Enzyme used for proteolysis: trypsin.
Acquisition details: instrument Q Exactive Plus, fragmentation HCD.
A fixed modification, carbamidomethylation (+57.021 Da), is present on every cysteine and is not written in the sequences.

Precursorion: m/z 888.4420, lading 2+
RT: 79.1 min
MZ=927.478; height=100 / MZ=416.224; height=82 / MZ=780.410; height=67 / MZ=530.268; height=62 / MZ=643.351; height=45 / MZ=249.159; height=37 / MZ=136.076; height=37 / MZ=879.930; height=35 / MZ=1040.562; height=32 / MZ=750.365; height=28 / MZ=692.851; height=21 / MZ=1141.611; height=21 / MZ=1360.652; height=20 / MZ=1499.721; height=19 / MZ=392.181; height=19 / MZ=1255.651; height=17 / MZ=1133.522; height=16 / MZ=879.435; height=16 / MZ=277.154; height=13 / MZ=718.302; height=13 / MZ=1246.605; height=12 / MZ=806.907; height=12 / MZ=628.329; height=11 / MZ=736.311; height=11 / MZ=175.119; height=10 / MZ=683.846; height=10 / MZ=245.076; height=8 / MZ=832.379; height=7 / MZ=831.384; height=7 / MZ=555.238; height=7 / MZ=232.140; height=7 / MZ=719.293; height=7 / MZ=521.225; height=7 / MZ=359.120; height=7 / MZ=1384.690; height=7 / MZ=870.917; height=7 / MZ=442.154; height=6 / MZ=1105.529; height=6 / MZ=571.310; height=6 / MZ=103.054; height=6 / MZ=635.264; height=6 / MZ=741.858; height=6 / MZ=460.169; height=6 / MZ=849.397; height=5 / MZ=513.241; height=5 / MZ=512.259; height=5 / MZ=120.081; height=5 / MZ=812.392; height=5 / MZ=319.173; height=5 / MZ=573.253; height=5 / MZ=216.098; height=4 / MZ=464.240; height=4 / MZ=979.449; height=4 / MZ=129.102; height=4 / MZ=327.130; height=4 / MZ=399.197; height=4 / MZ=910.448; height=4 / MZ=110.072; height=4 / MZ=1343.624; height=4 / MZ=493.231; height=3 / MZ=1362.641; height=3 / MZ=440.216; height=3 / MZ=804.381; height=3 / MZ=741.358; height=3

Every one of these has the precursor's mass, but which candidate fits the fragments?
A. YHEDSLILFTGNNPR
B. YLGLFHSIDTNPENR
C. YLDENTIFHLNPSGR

Selected: C, YLDENTIFHLNPSGR. Totals of matched b and y ions: 2 for A, 5 for B and 28 for C.

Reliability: secure
Peak identities:
mz,ion
110.072,immonium H
120.081,immonium F
136.076,immonium Y
175.119,y1
216.098,internal-NT
232.140,y2
245.076,internal-DE
249.159,a2
277.154,b2
319.173,y3
359.120,internal-DEN
392.181,b3
399.197,y4-NH3
416.224,y4
460.169,internal-DENT
464.240,y8++
493.231,a4
512.259,y5-H2O
513.241,y5-NH3
521.225,b4
530.268,y5
571.310,y10++
628.329,y11++
635.264,b5
643.351,y6
683.846,y12-H2O++
692.851,y12++
718.302,b6-H2O
719.293,b6-NH3
736.311,b6
741.358,y13-H2O++
741.858,y13-NH3++
750.365,y13++
780.410,y7
806.907,y14++
831.384,b7-H2O
849.397,b7
879.435,p-H2O++
879.930,p-NH3++
910.448,y8-NH3
927.478,y8
1040.562,y9
1105.529,a9
1133.522,b9
1141.611,y10
1246.605,b10
1255.651,y11
1343.624,b11-NH3
1360.652,b11
1384.690,y12
1499.721,y13